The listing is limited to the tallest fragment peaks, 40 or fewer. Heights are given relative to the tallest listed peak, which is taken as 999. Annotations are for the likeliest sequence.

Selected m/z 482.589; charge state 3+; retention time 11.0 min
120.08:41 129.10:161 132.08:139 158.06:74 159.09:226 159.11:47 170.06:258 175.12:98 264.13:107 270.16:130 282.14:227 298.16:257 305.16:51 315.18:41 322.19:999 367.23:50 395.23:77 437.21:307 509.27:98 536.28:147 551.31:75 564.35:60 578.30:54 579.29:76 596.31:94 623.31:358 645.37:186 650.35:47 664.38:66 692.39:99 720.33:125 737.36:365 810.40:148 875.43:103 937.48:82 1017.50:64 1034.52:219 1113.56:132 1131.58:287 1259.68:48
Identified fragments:
ion	m/z
y1 +R	175.12
y2 +F	322.19
y3 +D	437.21
y4 +V	536.28
y5 +S	623.31
y6 +N	737.36
y8 +SL	937.48
y9 +P	1034.52
y10 +P	1131.58
y11 +K	1259.68
b2 +WK	315.18
y2-NH3	305.16
y6-NH3	720.33
y9-NH3	1017.50
y10-H2O	1113.56
b2-NH3	298.16
b5-NH3	579.29
int(PPS-H2O)	264.13
int(PPS)	282.14
int(PPSLN)	509.27
imm(F)	120.08
imm(W)	159.09
Possible peptides:
* WKPPSLNSVDFR - 0.99
PTMs: none
Elemental formula: C67H100N18O18
Monoisotopic mass: 1444.7463 Da
Precursor neutral mass: 1444.745 Da
Residues whose order the peaks leave open: S5-L6

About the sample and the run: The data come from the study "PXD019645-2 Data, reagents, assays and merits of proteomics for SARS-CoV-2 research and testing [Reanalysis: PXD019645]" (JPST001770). Cleaved with trypsin. The instrument was Orbitrap Fusion Lumos.